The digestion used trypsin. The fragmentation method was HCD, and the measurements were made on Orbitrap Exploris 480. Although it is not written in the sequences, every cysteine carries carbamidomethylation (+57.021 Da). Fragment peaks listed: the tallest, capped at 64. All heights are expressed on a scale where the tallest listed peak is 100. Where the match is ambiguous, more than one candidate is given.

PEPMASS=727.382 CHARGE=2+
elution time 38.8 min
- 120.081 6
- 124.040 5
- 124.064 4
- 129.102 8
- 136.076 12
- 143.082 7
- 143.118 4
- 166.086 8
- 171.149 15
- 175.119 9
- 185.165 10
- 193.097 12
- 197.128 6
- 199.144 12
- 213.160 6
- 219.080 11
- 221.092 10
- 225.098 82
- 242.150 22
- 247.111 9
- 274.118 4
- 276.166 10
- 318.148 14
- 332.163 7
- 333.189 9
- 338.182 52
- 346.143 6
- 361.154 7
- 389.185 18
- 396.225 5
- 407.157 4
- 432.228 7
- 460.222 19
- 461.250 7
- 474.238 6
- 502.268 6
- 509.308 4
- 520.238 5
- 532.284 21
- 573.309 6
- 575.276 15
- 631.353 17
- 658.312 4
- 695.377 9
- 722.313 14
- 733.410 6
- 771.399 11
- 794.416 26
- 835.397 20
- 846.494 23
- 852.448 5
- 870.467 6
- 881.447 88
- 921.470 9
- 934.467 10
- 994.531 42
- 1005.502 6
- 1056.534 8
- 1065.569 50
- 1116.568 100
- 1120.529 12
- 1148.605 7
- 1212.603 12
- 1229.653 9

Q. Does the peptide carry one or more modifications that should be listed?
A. Yes, report oxidation on M4.

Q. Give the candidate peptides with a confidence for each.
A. AAVM[+15.9949]ALSYVAQSAR
Estimated confidence: high, 90%

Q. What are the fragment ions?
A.
y8	881.447
y10	1065.569
y9	994.531
y7	794.416
b3	242.150
y5	532.284
b5	460.222
b4	389.185
y6	631.353
int AVM[+15.9949]	318.148
y11	1212.603
immonium Y	136.076
prec-64^2+	695.377
y1	175.119
y3	333.189
a5	432.228
int M[+15.9949]AL	332.163
y11-64	1148.605
b2	143.082
y4	461.250
b6	573.309
b5-64	396.225
b6-64	509.308
Probably mixed in: GYIDAVIM[+15.9949]PSDTR [z=2] - b2 221.092, y2 276.166, b5 520.238, y5 575.276, y6 722.313, y7 835.397, y8 934.467, y9 1005.502, y10 1120.529